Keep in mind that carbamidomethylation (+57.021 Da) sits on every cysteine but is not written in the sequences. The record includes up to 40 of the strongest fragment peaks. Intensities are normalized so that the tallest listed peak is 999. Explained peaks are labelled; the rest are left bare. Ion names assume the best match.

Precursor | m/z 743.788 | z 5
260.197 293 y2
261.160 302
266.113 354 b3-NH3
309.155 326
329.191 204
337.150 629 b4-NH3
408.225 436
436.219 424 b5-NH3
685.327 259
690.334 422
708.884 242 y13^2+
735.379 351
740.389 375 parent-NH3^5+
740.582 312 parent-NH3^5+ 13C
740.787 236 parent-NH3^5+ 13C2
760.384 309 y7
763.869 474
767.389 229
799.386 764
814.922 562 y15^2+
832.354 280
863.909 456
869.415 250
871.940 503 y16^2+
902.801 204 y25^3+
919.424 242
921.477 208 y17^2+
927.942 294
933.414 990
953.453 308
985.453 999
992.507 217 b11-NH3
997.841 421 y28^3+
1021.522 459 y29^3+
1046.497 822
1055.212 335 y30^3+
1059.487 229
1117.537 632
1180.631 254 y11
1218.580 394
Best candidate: QGPAVVTAGDIALDHSVEIVNPDHVIAHVNEGAELK
Estimated confidence: 0.90
Not ruled out: none
Modifications: none; Theoretical neutral mass: 3713.9013 Da; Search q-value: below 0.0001

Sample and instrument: For digestion, trypsin was used. The instrument was Q Exactive HF-X, and the fragmentation method was HCD.